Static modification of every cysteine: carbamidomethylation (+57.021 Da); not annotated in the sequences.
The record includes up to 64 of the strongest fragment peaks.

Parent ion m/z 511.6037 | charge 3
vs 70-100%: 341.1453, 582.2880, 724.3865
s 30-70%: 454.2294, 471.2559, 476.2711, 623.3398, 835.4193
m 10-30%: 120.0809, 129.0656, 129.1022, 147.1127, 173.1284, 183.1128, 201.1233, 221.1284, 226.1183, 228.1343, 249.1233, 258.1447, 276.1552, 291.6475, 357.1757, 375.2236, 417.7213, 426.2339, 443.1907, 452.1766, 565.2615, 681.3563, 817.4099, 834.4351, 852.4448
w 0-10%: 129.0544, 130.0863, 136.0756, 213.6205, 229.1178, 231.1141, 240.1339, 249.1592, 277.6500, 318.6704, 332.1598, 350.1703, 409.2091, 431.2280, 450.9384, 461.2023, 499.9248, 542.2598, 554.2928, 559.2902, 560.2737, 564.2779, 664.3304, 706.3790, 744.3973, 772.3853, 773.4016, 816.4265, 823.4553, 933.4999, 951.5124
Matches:
#1 PQDLQVQTFTVEK, 99%
Calculated mass: 1531.7882 Da
Precursor error: +0.7 ppm
Explained intensity: 76%
Species: Homo sapiens
Explained peaks: imm. F at 120.0809; y1-H2O at 129.1022; y1-NH3 at 130.0863; y1 at 147.1127; int TV-CO at 173.1284; int TV-H2O at 183.1128; int TV at 201.1233; int TF-CO at 221.1284; b2 at 226.1183; int QV at 228.1343; int DL at 229.1178; int TF-H2O at 231.1141; int TF at 249.1233; y2-H2O at 258.1447; y2 at 276.1552; int TFT-H2O at 332.1598; b3 at 341.1453; int TFT at 350.1703; int QDL at 357.1757; y3 at 375.2236; y7-H2O^2 at 417.7213; a4 at 426.2339; b4 at 454.2294; y4 at 476.2711; a5 at 554.2928; b5-H2O at 564.2779; b5-NH3 at 565.2615; b5 at 582.2880; y5 at 623.3398; b6-NH3 at 664.3304; b6 at 681.3563; y6-H2O at 706.3790; y6 at 724.3865; y7-H2O at 834.4351; y7-NH3 at 835.4193; y7 at 852.4448; y8-H2O at 933.4999; y8 at 951.5124

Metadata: Species sampled: Homo sapiens. Fragmented by HCD.